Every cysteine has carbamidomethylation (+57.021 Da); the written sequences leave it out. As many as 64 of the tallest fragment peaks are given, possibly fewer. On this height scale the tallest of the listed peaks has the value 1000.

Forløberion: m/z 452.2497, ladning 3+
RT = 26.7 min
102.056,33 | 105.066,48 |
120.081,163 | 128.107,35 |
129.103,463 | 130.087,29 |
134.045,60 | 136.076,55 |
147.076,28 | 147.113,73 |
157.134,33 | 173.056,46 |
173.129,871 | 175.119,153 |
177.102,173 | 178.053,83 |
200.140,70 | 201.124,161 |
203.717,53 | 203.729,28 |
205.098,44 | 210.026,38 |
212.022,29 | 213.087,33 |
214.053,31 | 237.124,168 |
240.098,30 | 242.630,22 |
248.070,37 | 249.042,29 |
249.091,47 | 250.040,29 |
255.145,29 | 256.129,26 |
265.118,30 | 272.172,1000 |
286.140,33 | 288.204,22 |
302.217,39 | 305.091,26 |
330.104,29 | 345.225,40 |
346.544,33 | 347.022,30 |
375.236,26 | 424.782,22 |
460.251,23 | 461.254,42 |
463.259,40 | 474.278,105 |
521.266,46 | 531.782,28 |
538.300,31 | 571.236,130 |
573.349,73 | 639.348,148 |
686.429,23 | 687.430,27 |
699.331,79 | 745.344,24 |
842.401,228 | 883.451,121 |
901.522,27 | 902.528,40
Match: SILAKPSSSPDPR - 99%
Modifications: none
Monoisotopic mass: 1353.7252 Da
Mass error: +1.5 ppm
Intensity explained: 48%
Cleavages seen: 7 of 12
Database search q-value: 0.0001
Protein match: Death-inducer obliterator 1 (DIDO1, Q9BTC0)
Residues: 1011-1023
Precursor neutral mass: 1353.727 Da
Stretches of unproven order: S1-I2, A4-K5, P10-D11
Peak annotations: a2 (173.13), y1 (175.12), AK internal (200.14), b2 (201.12), PD internal (213.09), y4^2 (242.63), y2-NH3 (255.15), y2 (272.17), y10^2 (521.27), PSSSPD internal (571.24), y7 (745.34), y8 (842.40)

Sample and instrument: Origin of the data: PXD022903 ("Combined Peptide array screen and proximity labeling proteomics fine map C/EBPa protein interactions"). The analysed material came from Homo sapiens. Sample conditions: strain: NB4; material: cells; extract: neutravidin pulldown of biotinylated proteins; method: BioID, label-free DDA, Q Exactive HF-X. The digesting enzyme was trypsin. The fragments were produced by HCD.